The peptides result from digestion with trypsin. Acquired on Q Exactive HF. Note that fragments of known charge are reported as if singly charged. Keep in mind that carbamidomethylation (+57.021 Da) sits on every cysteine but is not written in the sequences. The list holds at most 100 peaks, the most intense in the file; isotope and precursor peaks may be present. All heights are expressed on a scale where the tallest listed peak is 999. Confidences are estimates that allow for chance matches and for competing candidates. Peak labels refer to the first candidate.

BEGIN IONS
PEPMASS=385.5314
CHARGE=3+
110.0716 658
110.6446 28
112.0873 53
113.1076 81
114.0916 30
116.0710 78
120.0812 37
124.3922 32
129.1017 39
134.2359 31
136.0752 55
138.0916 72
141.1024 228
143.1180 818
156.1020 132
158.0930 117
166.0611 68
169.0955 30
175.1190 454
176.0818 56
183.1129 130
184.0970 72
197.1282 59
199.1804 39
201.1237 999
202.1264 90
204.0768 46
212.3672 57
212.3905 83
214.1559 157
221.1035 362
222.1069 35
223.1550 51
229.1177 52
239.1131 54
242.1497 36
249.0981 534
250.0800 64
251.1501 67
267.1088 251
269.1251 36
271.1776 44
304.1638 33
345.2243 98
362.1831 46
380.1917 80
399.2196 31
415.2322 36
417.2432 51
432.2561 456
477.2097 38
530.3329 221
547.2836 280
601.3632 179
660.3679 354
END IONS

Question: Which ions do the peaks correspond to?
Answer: 201.1237 a2, 110.0716 Imm-H, 249.0981 int(EH-H2O), 432.2561 y4, 175.1190 y1, 660.3679 y6, 547.2836 y5, 267.1088 int(EH), 158.0930 y1-NH3, 345.2243 y3, 202.1264 a2 13C, 380.1917 int(LEH), 251.1501 int(HL), 239.1131 int(EH-CO), 112.0873 Imm-R-NH3, 229.1177 b2, 223.1550 int(HL-CO), 362.1831 int(LEH-H2O), 271.1776 y2-NH3, 477.2097 b4-H2O, 415.2322 y4-NH3, 399.2196 y7²⁺

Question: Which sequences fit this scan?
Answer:
#1 DLEHLDSGIR, near certain